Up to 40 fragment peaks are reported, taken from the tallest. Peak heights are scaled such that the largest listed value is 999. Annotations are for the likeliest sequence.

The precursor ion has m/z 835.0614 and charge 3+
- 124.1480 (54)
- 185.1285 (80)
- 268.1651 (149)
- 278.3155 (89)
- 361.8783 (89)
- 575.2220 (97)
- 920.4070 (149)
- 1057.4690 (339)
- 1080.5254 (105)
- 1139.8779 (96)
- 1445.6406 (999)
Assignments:
| m/z | ion |
|---|---|
| 920.4070 | y8 |
| 1057.4690 | y9 |
| 1445.6406 | y12 |
| 268.1651 | b3-18 |
| 185.1285 | internal LA |
Interpretation: ATLAEALGETTPQYHSNSDNLDR (weak)
Precursor neutral mass: 2502.162 Da

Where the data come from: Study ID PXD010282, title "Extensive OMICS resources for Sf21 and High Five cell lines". The study covers Spodoptera frugiperda and Trichoplusia ni. Sample conditions: strain: High Five; material: cells; extract: tryptic peptides, high pH reversed-phase prefractionated; method: MaxQuant Andromeda peak list, HCD FTMS. Protein cleavage by trypsin. Where isotope peaks gave a fragment's charge, it was converted to its singly charged m/z.